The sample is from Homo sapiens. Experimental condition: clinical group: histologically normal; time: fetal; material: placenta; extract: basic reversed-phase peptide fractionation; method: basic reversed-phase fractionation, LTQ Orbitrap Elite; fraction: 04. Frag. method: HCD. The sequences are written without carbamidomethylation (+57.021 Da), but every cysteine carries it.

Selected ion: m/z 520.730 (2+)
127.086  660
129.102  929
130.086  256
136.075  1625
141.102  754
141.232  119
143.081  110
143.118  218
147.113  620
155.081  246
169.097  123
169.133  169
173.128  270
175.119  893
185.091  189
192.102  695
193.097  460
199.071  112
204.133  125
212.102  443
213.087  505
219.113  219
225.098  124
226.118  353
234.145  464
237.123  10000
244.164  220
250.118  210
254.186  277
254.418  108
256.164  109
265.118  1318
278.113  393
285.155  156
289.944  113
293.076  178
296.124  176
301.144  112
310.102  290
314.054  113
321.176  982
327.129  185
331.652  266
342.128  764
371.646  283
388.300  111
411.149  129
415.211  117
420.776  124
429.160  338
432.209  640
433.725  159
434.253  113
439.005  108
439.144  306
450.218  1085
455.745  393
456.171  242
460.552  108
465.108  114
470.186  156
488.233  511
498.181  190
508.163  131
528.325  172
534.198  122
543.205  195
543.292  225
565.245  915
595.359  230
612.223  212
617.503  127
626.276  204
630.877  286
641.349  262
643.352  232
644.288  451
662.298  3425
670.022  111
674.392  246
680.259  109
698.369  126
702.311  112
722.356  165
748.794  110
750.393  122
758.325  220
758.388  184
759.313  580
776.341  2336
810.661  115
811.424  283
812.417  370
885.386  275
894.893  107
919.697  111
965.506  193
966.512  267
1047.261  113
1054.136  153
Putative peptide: TYNPDESSK [0.99]
Modified residues: none
Chemical formula: C43H65N11O19
Monoisotopic mass: 1039.4458 Da
Intensity explained: 65%
Cleavages seen: 7 of 8
Order not fixed by the main ion series: T1-Y2
Annotation: y1-H2O+ at 129.102 | y1-NH3+ at 130.086 | Y immonium at 136.075 | y1+ at 147.113 | internal-PD-CO at 185.091 | internal-NP at 212.102 | internal-PD at 213.087 | y2+ at 234.145 | a2+ at 237.123 | internal-YN-CO at 250.118 | b2+ at 265.118 | internal-YN at 278.113 | y3+ at 321.176 | internal-NPD at 327.129 | y6++ at 331.652 | internal-PDE at 342.128 | internal-PDES at 429.160 | y4-H2O+ at 432.209 | y4+ at 450.218 | internal-NPDE at 456.171 | y5+ at 565.245 | y6-H2O+ at 644.288 | y6+ at 662.298 | y7-H2O+ at 758.325 | y7-NH3+ at 759.313 | y7+ at 776.341